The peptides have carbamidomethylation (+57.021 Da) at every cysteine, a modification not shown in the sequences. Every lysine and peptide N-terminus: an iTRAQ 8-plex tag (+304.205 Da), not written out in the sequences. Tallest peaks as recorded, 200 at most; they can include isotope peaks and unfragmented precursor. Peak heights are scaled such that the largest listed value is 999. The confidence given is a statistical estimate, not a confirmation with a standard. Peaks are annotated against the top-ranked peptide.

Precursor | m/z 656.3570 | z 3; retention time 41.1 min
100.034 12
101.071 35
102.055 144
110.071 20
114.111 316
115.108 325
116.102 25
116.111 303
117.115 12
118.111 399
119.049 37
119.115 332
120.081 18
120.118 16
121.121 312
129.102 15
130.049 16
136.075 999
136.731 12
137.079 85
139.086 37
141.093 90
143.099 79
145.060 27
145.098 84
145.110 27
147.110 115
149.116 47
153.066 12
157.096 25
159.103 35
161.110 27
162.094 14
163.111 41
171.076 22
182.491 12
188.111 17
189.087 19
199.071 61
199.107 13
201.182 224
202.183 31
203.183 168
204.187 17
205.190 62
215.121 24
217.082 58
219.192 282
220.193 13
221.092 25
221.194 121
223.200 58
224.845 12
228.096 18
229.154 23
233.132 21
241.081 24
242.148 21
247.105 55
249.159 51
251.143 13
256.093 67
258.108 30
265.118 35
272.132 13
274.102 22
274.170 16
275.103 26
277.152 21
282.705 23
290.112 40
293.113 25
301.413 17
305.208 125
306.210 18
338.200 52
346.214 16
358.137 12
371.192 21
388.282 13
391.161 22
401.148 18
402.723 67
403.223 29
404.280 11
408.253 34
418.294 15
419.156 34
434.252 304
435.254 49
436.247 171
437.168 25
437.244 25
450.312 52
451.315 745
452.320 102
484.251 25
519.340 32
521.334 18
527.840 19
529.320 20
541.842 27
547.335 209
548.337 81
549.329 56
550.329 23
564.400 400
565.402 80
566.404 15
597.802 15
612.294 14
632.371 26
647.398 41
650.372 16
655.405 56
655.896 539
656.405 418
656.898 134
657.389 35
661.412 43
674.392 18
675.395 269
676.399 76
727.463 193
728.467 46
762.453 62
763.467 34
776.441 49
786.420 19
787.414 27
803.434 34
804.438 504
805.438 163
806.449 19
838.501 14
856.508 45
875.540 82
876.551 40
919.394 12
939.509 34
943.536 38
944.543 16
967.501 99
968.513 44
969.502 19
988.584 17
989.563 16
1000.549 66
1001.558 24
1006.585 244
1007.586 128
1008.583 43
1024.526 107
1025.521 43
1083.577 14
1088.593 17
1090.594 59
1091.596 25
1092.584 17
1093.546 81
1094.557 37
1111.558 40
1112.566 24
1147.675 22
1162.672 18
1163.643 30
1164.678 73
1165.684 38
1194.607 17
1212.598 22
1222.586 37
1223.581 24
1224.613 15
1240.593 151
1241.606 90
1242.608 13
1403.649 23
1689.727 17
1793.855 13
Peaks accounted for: y1 (451.315) | y2 (564.400) | y2++ (282.705) | y3 (727.463) | y4 (856.508) | y5 (943.536) | y6 (1000.549) | y7 (1163.643) | b1 (434.252) | b2 (547.335) | b3 (675.395) | b4 (804.438) | b5 (967.501) | b6 (1024.526) | b7 (1111.558) | b8 (1240.593) | b9 (1403.649) | y4-H2O (838.501) | b2-H2O (529.320) | b4-H2O (786.420) | b4-NH3 (787.414) | b7-H2O (1093.546) | b8-H2O (1222.586) | a2 (519.340) | a3 (647.398) | a4 (776.441) | a5 (939.509) | a8 (1212.598) | internal-GS (145.060) | internal-SE-CO (189.087) | internal-SE-H2O (199.071) | internal-SE (217.082) | internal-YG (221.092) | internal-LQ (242.148) | internal-YL-CO (249.159) | internal-GSE-H2O (256.093) | internal-QE (258.108) | internal-EY-CO (265.118) | internal-GSE (274.102) | internal-EY-H2O (275.103) | internal-YL (277.152) | internal-EY (293.113) | internal-LQE (371.192) | internal-EYGS (437.168) | immonium Q (101.071) | immonium E (102.055) | immonium Y (136.075) | reporter (114.111) | reporter (115.108) | reporter (116.102) | reporter (116.111) | reporter (117.115) | reporter (118.111) | reporter (119.115) | reporter (120.118) | reporter (121.121) | immonium Y 13C (137.079) | b1 13C (435.254) | y1 13C (452.320) | b2 13C (548.337) | y2 13C (565.402) | y2 13C2 (566.404) | b3 13C (676.399) | y3 13C (728.467) | b4 13C (805.438) | b4 13C2 (806.449) | y5 13C (944.543) | b5 13C (968.513) | y6 13C (1001.558) | b6 13C (1025.521) | b7-H2O 13C (1094.557) | b7 13C (1112.566) | b8-H2O 13C (1223.581) | b8 13C (1241.606) | b8 13C2 (1242.608)
Leading candidate: ELQEYGSEYLK 99%
Mods: only the fixed ones
Molecular formula: C75[13C]14H139N19[15N]2O28
Monoisotopic mass: 1966.0509 Da
Cleavages seen: 10 of 10
Protein match: Prolyl 3-hydroxylase 1 (C7M84_009034, A0A423T7Z1)
Position in protein: 192-202
Organism: Penaeus vannamei
Precursor neutral mass: 1966.049 Da

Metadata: Source species: Penaeus vannamei. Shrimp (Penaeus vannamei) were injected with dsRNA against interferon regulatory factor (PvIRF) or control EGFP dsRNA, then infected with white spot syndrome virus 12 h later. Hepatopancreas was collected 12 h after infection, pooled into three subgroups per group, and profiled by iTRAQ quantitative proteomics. Sample conditions: material: hepatopancreas; treatment: white spot syndrome virus infection; time: 12 h post infection. Peptides were generated by digestion with trypsin. The instrument used was Q Exactive HF.